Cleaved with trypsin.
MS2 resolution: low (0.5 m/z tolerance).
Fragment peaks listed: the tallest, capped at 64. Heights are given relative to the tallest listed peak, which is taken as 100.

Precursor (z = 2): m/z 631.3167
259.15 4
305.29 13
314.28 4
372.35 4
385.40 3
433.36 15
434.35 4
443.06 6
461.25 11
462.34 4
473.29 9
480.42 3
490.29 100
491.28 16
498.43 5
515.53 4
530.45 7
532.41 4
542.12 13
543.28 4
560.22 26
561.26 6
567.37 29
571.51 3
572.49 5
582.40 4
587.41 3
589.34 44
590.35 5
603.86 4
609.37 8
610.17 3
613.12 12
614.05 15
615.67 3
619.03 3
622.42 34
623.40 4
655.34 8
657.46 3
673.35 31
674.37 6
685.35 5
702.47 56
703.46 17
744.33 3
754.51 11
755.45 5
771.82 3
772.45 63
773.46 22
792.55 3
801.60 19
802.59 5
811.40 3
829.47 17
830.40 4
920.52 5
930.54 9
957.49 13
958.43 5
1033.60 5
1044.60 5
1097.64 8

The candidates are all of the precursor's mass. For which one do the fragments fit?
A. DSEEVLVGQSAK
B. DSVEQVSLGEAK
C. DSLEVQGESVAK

A
b and y ions that find a matching peak: 15 for A, 5 for B and 4 for C.

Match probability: 0.99
Annotation: 305.29 [y3] | 314.28 [b3-H2O] | 433.36 [y4] | 434.35 [y4 isotope] | 461.25 [b4] | 462.34 [b4 isotope] | 473.29 [y5-NH3] | 490.29 [y5] | 491.28 [y5 isotope] | 530.45 [y10++] | 542.12 [b5-H2O] | 560.22 [b5] | 561.26 [b5 isotope] | 589.34 [y6] | 590.35 [y6 isotope] | 622.42 [prec-H2O++] | 655.34 [b6-H2O] | 673.35 [b6] | 674.37 [b6 isotope] | 685.35 [y7-NH3] | 702.47 [y7] | 703.46 [y7 isotope] | 754.51 [b7-H2O] | 755.45 [b7-H2O isotope] | 772.45 [b7] | 773.46 [b7 isotope] | 801.60 [y8] | 802.59 [y8 isotope] | 811.40 [b8-H2O] | 829.47 [b8] | 830.40 [b8 isotope] | 930.54 [y9] | 957.49 [b9] | 958.43 [b9 isotope] | 1044.60 [b10] | 1097.64 [b11-H2O]